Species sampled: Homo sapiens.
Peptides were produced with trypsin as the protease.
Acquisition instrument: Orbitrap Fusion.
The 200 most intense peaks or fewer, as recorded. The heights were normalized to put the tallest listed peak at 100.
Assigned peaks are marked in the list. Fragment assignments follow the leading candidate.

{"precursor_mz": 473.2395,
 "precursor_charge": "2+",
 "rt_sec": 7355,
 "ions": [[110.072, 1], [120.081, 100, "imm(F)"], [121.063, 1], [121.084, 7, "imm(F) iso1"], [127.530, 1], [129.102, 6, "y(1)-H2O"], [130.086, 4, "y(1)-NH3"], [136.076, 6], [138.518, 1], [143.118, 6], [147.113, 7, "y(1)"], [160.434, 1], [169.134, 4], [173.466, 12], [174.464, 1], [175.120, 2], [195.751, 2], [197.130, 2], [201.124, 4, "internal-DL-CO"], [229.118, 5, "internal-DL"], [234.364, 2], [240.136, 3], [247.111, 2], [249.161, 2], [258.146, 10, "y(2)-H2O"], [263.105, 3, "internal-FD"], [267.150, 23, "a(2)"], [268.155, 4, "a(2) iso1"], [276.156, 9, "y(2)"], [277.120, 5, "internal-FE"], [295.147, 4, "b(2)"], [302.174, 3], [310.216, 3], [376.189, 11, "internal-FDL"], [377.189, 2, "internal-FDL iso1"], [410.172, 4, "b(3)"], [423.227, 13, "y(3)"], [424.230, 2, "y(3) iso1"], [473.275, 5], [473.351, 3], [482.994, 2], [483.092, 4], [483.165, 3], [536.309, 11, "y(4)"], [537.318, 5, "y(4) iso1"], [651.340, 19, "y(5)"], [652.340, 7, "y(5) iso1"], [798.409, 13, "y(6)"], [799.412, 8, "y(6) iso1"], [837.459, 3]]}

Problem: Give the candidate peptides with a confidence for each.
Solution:
1. FFDLFEK - 98%

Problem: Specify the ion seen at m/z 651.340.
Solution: m/z 651.340 corresponds to y(5), i.e. the last 5 residues (DLFEK), charge 1+.